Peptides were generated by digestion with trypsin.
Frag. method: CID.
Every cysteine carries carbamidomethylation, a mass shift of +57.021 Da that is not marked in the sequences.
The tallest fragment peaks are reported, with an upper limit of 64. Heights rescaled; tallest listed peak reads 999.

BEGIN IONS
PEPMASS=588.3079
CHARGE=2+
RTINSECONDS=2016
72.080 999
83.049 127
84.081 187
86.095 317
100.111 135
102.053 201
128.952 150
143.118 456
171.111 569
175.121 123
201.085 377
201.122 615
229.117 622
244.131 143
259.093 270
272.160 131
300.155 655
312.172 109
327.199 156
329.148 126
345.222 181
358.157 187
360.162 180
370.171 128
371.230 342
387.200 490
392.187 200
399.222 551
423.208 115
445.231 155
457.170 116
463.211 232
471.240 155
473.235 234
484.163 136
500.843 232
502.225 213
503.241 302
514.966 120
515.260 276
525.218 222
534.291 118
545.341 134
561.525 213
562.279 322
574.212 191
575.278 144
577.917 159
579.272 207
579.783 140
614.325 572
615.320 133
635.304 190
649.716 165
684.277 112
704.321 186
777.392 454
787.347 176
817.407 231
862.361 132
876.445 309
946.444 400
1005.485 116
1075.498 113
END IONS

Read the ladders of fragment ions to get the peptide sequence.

The precursor ion at m/z 588.3079 carries charge 2+, so its neutral mass is 1174.601 Da.

Beginning at water plus a proton (19.018), read the y ions from the C-terminus:
y1 175.121: +156.103 = R
y3 387.200: +212.079 = perhaps D + P (order unknown)
y4 515.260: +128.060 = Q
y5 614.325: +99.065 = V
y6 777.392: +163.067 = Y
y7 876.445: +99.053 = V
y8 1005.485: +129.040 = E
Taking the last y ion from MH+ leaves 170.12 = perhaps A + V, or G + L/I (order unknown)

We read the b series from the N-terminus, starting from a proton (1.007):
b2 171.111: +170.104 = perhaps A + V, or G + L/I (order unknown)
b3 300.155: +129.044 = E
b4 399.222: +99.067 = V
b5 562.279: +163.057 = Y

Combined: [gap 170.104]EVYVQ[gap 212.079]R. These steps give only the mass of each gap.

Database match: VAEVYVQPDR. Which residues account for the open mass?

170.104 = VA (calculated 170.106)
212.079 = PD (calculated 212.080)
Total: 1174.598 Da calculated, 1174.601 Da from the precursor.

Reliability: 99%
Identified fragments: 72.080 -> Imm-V, 143.118 -> a2+, 171.111 -> b2+, 175.121 -> y1+, 272.160 -> a3+, 300.155 -> b3+, 370.171 -> y3-NH3+, 371.230 -> a4+, 387.200 -> y3+, 399.222 -> b4+, 515.260 -> y4+, 534.291 -> a5+, 562.279 -> b5+, 579.783 -> prec-NH3++, 614.325 -> y5+, 777.392 -> y6+, 876.445 -> y7+, 1005.485 -> y8+